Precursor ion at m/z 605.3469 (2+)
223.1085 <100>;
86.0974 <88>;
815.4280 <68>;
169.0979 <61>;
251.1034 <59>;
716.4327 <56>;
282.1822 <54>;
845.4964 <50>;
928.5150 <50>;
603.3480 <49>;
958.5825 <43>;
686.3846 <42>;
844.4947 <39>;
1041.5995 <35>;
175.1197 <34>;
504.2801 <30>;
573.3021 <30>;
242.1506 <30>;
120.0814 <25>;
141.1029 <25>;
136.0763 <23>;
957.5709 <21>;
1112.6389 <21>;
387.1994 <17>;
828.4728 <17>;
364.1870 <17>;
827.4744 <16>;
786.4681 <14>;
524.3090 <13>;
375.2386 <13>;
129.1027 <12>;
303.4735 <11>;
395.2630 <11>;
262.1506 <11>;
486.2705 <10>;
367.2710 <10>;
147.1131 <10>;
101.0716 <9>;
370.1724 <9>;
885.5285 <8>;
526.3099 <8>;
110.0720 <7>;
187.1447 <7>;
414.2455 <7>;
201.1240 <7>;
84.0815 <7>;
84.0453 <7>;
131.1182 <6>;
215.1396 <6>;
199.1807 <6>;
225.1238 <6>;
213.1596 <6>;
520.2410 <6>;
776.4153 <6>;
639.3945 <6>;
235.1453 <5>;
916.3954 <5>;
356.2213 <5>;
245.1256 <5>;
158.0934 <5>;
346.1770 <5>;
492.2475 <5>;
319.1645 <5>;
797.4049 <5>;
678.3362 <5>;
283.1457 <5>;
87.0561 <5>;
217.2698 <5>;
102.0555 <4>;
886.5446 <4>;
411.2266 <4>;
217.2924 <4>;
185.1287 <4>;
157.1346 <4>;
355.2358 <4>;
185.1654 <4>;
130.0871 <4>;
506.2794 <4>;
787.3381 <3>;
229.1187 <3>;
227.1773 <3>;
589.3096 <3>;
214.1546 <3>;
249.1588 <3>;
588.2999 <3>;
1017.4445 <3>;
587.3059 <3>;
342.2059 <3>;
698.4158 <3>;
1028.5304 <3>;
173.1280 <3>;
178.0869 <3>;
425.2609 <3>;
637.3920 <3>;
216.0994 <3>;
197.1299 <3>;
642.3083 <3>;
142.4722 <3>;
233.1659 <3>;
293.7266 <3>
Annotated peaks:
- 175.12: y(1)
- 387.20: y(3)
- 486.27: y(4)
- 573.30: y(5)
- 686.38: y(6)
- 815.43: y(7)
- 928.52: y(8)
- 1041.60: y(9)
- 1112.64: y(10)
- 169.10: b(2)
- 282.18: b(3)
- 395.26: b(4)
- 524.31: b(5)
- 637.39: b(6)
- 158.09: y(1)-NH3
- 370.17: y(3)-NH3
- 141.10: a(2)
- 367.27: a(4)
- 356.22: internal LLE
- 84.05: immonium E-H2O
- 86.10: immonium L/I
- 102.06: immonium E
Match: PALLELSVPDR (prob. 0.99)
Mods: none | Monoisotopic mass: 1208.6765 Da | Mass error: +2.3 ppm | Intensity explained: 40% | Bond coverage: 9 of 10 | Protein match: Protein asteroid (ast, Q9VPW1) | Organism: Drosophila melanogaster | Precursor neutral mass: 1208.679 Da

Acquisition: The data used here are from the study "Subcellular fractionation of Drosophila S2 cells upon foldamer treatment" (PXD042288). Derived from Drosophila melanogaster. Recorded for this sample: material: cultured cells; medium: Schneider's Drosophila medium; time: 48 h. Digestion was done with trypsin. The mass spectrometer used was Q Exactive HF, with HCD as the fragmentation method.